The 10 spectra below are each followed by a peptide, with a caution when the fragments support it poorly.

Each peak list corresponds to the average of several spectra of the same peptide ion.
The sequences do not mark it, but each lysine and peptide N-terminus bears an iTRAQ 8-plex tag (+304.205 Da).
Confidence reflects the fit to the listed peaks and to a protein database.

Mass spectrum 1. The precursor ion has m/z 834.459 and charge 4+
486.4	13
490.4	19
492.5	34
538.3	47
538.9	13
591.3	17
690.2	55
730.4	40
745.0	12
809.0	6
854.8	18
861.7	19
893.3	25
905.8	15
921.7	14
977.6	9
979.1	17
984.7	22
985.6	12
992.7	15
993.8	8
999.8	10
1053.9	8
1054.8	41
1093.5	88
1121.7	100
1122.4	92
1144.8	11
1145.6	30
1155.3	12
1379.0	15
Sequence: ADSDEVTAPPAAAIAGSQPVGVNIAELVLVR
Confidence: weak, 60%
Other possibilities: another sequence or form [weak, 40%]
Fragment annotation: y4 486.4, y13++ 690.2, y17++ 861.7, b6 921.7, b18++ 979.1, b8 1093.5, y23++ 1121.7, b22++ 1155.3, y13 1379.0

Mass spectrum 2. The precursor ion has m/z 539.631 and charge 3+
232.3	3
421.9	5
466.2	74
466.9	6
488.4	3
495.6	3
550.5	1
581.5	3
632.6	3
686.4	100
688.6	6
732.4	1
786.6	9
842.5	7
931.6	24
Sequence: EIDIGVPDEIGR
Confidence: strong, 90%
Fragment annotation: y2 232.3, y8++ 421.9, b6++ 466.2, y6 686.4, y8 842.5, b6 931.6

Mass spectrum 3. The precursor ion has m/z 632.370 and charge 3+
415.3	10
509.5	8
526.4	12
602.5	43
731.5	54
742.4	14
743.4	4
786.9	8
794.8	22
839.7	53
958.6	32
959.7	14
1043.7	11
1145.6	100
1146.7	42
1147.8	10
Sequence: VVVELGDEIDAK
Confidence: strong, 90%
Fragment annotation: y7++ 526.4, b3 602.5, b4 731.5, b8 1145.6, b8 iso1 1146.7

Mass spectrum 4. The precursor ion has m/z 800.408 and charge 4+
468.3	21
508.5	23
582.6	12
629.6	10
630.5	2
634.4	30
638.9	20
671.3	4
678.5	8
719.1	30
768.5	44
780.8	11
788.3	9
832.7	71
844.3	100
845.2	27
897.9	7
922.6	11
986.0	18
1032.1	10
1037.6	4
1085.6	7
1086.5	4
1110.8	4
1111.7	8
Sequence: SEIPEYLNGEVAGDYGYDPFGLGK
Confidence: strong, 90%
Fragment annotation: y2 508.5, y9++ 629.6, b3 634.4, y4 678.5, b10++ 719.1, y11++ or b11++ 768.5, y13++ or b13++ 832.7, y6 922.6, y17++ 1032.1, y7 1037.6

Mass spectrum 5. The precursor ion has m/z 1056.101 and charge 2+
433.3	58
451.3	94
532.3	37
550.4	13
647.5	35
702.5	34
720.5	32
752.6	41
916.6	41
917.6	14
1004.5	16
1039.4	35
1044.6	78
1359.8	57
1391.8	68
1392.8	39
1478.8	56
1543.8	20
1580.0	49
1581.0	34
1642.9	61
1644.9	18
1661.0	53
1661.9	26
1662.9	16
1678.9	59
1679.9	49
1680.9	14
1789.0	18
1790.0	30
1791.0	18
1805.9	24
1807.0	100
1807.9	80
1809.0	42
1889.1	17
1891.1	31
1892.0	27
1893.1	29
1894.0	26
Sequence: QVTSPVQWETTVK
Confidence: very strong, 99%
Fragment annotation: b1 433.3, y1 451.3, b2 532.3, y2 550.4, b4-H2O 702.5, b4 720.5, y4 752.6, b6 916.6, b6 iso1 917.6, b7 1044.6, b9 1359.8, y9 1391.8, y9 iso1 1392.8, y10 1478.8, b11-H2O 1543.8, y11 1580.0, y11 iso1 1581.0, b12-H2O 1642.9, b12 1661.0, y12 1678.9, y12 iso1 1679.9

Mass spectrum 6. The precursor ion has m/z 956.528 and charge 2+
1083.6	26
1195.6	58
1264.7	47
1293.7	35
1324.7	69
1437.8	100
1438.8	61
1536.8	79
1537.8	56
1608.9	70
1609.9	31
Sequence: AVIELENYGLPFSR
Confidence: strong, 90%
Fragment annotation: y10 1195.6, b9 1293.7, y11 1324.7, y12 1437.8, y12 iso1 1438.8, y13 1536.8, y13 iso1 1537.8

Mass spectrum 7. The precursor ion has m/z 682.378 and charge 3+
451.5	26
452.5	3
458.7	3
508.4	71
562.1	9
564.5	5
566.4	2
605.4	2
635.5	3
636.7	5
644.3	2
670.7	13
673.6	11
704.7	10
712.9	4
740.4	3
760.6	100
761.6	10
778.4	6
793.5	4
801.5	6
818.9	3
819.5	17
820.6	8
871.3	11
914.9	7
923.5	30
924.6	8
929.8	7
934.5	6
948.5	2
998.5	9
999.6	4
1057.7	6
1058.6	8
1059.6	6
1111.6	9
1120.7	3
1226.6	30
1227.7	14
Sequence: VNMEYGLDPTIGK
Confidence: very strong, 99%
Fragment annotation: y1 451.5, y1 iso1 452.5, y2 508.4, b10++ 712.9, b11-H2O++ 760.6, b4 778.4, y5-H2O 801.5, y5 819.5, y5 iso1 820.6, b5-H2O 923.5, b5-H2O iso1 924.6, y6 934.5, b6 998.5, b6 iso1 999.6, b7 1111.6, b8 1226.6, b8 iso1 1227.7

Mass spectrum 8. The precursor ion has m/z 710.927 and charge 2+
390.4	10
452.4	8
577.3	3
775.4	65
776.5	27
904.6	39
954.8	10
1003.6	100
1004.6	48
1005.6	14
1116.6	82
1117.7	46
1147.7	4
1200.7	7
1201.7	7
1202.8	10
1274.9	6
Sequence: LVEPAYVAVR
Confidence: strong, 90%
Fragment annotation: a1 390.4, y7 775.4, y7 iso1 776.5, y8 904.6, y9 1003.6, y9 iso1 1004.6, b8 1147.7

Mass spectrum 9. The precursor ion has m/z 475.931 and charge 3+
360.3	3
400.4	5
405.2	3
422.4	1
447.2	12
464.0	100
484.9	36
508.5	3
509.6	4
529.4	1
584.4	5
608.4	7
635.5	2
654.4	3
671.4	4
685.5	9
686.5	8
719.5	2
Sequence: VGFFSSGPPAR
Confidence: strong, 90%
Fragment annotation: b7-H2O++ 484.9, y6 584.4, b3 608.4, y7-NH3 654.4, y7 671.4

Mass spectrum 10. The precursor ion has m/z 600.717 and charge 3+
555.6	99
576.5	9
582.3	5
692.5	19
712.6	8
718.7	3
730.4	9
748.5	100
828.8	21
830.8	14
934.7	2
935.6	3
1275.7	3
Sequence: EAADLIKK
Confidence: strong, 90%
Fragment annotation: y4++ 555.6, b3 576.5

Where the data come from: Organism of origin: Arabidopsis thaliana. The fragments were produced by CID. Fragment tolerance: 0.5 m/z.